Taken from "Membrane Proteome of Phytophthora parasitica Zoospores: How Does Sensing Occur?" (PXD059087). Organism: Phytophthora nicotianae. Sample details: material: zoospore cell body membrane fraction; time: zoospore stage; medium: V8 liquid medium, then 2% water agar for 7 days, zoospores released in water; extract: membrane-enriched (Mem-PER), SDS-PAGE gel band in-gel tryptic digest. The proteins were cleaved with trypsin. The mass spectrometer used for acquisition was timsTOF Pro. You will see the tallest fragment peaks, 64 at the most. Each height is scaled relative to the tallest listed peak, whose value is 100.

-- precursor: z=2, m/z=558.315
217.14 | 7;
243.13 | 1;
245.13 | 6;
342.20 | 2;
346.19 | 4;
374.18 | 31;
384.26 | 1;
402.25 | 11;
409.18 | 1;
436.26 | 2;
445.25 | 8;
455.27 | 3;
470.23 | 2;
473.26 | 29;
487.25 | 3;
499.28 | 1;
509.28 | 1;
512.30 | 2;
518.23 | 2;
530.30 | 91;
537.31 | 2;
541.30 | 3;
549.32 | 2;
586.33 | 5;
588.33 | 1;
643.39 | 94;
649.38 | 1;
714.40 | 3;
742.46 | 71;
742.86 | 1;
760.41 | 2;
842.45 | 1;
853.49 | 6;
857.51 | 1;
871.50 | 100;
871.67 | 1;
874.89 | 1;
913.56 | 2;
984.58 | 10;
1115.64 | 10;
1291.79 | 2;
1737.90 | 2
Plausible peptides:
1. MLEVIGAGIGR: 99%
Monoisotopic mass: 1114.6169 Da
Share of listed intensity explained: 82%
Bond coverage: 6 of 10
Precursor neutral mass: 1114.615 Da
Cleavage: one end was not made by the enzyme
Fragment assignments: 243.13 internal-LE | 245.13 b2 | 342.20 internal-LEV | 374.18 b3 | 402.25 y4 | 436.26 y9^2 | 530.30 y6 | 549.32 p-18^2 | 586.33 b5 | 643.39 y7 | 714.40 b7 | 742.46 y8 | 853.49 y9-18 | 871.50 y9 | 984.58 y10